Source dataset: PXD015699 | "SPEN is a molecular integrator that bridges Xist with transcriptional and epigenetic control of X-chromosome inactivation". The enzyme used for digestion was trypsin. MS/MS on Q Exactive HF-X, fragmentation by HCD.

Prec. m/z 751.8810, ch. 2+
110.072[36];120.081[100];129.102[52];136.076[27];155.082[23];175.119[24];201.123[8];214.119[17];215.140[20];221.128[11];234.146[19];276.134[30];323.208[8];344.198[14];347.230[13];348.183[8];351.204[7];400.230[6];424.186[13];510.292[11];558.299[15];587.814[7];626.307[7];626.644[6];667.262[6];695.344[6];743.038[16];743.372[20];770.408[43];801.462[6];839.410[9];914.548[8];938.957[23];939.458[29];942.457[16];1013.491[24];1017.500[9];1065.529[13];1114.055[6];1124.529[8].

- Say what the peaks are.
  120.081: Imm-F; 129.102: y1-H2O; 770.408: y6; 276.134: internal-FQ; 136.076: Imm-Y; 1013.491: y9; 743.372: precursor-NH3 2+; 215.140: b2; 234.146: y2; 942.457: y8; 344.198: b3-H2O; 347.230: y3; 424.186: internal-PYY; 510.292: y4; 201.123: internal-IS; 1124.529: y10-NH3; 695.344: y12 2+

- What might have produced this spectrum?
  LTFQAGDPYYISK
Estimated confidence: secure, 99%

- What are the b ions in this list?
  b2.